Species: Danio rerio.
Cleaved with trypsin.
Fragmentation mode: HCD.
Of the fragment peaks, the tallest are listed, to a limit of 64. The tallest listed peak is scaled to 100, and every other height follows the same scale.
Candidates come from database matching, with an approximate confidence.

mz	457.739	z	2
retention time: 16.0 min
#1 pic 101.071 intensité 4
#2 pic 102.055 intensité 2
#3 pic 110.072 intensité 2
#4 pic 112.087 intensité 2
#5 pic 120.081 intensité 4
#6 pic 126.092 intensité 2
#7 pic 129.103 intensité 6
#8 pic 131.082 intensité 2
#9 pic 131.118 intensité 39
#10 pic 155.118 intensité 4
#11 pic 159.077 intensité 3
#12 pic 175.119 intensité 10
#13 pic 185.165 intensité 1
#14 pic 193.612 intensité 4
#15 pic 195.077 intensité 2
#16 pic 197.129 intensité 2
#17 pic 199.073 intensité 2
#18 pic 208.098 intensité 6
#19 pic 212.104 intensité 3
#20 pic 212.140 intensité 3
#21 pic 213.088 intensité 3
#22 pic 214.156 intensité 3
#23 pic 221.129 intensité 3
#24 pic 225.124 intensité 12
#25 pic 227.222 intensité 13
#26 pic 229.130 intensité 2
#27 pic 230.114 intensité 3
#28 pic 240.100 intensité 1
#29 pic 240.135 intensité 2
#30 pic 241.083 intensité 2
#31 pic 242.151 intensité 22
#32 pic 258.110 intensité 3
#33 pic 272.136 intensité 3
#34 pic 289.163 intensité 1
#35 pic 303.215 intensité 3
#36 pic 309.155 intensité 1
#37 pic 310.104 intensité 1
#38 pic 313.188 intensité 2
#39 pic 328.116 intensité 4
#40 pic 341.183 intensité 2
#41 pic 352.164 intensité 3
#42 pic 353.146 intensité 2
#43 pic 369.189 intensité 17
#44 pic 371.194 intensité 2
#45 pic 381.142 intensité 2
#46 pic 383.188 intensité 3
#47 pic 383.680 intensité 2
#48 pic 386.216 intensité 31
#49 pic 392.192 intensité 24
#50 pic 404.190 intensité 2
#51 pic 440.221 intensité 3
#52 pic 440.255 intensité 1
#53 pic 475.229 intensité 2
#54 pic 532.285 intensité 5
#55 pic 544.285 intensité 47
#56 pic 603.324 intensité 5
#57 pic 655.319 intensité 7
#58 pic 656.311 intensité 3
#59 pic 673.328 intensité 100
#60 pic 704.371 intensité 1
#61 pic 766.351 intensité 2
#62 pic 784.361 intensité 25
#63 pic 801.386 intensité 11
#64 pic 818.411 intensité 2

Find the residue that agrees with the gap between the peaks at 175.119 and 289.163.
The separation is 114.044, consistent with asparagine (N) at residue mass 114.043.

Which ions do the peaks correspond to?
y1 175.119, y2 289.163, y3 386.216, y4^2+ 229.130, y5 544.285, y6 673.328, y7 801.386, b2 242.151, b3 371.194, y2-NH3 272.136, y3-NH3 369.189, y6-H2O 655.319, y7-NH3 784.361, y7-H2O^2+ 392.192, b2-NH3 225.124, a2 214.156, int SA-CO 131.082, int SA 159.077, int PN 212.104, int QE-CO 230.114, int QE-H2O 240.100, int QE 258.110, imm Q 101.071, imm E 102.055, imm R-NH3 112.087

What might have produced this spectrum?
LQESAPNR (confidence 99%)

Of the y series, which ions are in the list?
y1, y2, y3, y4, y5, y6 and y7.

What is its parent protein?
Translationally-controlled tumor protein homolog (tpt1, Q9DGK4), residues 102 to 109.